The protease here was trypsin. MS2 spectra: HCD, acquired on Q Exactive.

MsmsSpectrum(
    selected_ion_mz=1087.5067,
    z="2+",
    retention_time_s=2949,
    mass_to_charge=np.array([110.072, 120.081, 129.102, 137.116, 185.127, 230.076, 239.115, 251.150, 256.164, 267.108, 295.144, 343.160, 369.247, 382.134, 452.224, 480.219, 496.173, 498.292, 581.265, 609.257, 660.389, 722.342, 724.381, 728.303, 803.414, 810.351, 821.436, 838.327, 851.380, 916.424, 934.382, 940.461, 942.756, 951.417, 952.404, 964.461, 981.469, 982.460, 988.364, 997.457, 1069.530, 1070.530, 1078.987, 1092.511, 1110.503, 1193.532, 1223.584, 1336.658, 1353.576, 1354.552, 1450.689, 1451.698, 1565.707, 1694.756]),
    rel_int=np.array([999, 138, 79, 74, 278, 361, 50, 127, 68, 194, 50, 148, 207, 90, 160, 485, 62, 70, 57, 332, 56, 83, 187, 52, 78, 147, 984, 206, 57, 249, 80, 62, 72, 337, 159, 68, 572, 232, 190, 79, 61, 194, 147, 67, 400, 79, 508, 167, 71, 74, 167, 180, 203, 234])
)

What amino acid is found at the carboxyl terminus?
Arginine (R).

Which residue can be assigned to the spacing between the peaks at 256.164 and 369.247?
The observed gap, 113.083, agrees with the residue mass of leucine or isoleucine (L/I), 113.084.

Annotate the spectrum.
110.072 is imm(H), 185.127 is y1, 230.076 is b2, 239.115 is int. HE-CO, 251.150 is int. IH, 256.164 is y2, 267.108 is int. HE, 343.160 is b3, 369.247 is y3, 382.134 is int. HED, 452.224 is a4, 480.219 is b4, 496.173 is int. HEDN, 498.292 is y4, 581.265 is a5, 609.257 is b5, 724.381 is y6, 803.414 is y7-H2O, 821.436 is y7, 838.327 is b7, 916.424 is y15^2, 934.382 is b8-NH3, 951.417 is b8, 981.469 is y8, 1078.987 is precursor-NH3^2, 1092.511 is y9-H2O, 1110.503 is y9, 1193.532 is b10, 1223.584 is y10, 1336.658 is y11, 1353.576 is b11

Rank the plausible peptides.
  NDIHEDNLLEC(cam)PPEELAR(+10) (confident)